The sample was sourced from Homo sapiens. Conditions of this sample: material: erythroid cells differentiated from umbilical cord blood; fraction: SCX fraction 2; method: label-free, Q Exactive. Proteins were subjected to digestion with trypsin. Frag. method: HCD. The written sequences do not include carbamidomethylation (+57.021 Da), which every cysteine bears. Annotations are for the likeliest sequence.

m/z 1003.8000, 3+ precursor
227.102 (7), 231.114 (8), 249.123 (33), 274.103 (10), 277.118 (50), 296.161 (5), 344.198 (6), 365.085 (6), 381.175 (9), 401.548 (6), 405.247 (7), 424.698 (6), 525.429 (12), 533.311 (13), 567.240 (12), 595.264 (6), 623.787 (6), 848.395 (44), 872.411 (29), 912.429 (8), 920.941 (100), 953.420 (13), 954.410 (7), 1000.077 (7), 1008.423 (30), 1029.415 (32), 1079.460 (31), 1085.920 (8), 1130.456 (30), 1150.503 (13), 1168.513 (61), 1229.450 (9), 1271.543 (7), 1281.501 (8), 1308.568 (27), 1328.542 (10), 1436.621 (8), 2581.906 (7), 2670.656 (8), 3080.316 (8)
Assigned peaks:
m/z 848.395: y7
m/z 424.698: y7++
m/z 1008.423: y8 +C
m/z 1079.460: y9 +A
m/z 1308.568: y11 +TQ
m/z 1436.621: y12 +Q
m/z 872.411: y15++ +PPL
m/z 920.941: y16++ +P
m/z 381.175: b4
m/z 567.240: b6 +GE
m/z 953.420: b10
m/z 1168.513: b12 +SQ
m/z 595.264: y10-H2O++
m/z 912.429: y16-NH3++
m/z 1150.503: b12-H2O
m/z 227.102: internal PE
m/z 274.103: internal EGS
m/z 405.247: internal PPPL
m/z 533.311: internal PPPLQ
Top hit: PGPEGEGSLESQPPPLQTQACPESSCLR via the M+1 peak (highly likely)
Explained intensity: 61% | Observed mass: 3008.378 Da (M+1 peak)